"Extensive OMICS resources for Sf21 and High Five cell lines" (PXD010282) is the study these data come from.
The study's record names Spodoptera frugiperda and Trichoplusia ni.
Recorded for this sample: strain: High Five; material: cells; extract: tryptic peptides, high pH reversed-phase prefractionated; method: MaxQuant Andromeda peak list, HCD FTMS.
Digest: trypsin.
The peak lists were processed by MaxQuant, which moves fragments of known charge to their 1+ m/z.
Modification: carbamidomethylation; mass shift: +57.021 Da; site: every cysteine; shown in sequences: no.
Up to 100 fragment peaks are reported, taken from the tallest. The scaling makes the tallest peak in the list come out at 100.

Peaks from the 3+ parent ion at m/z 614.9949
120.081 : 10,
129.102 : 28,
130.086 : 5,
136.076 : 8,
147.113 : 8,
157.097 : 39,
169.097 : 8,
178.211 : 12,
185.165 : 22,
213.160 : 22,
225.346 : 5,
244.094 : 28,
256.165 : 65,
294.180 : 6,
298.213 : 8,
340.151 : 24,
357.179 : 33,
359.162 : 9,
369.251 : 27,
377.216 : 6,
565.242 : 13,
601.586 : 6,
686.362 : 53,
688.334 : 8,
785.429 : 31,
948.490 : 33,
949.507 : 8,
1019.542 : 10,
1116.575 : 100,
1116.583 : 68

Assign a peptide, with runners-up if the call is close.
(+43.01)-LVLVDGSPAYVATHTTR
Conf.: 90%

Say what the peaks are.
  1116.583 y10
  256.165 b2
  686.362 y6
  157.097 b1
  948.490 y8
  785.429 y7
  129.102 a1
  369.251 b3
  213.160 internal VL
  185.165 internal VL-CO
  1019.542 y9
  169.097 internal PA
  136.076 immonium Y
  688.334 y13^2
  377.216 y3

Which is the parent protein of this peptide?
Fatty acid synthase (SFRICE_016610, A0A2H1WN88, Spodoptera frugiperda), residues 2288 to 2304; it is shared, with other genes numbering 2.

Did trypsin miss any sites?
None.

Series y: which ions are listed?
y3, y6, y7, y8, y9, y10 and y13.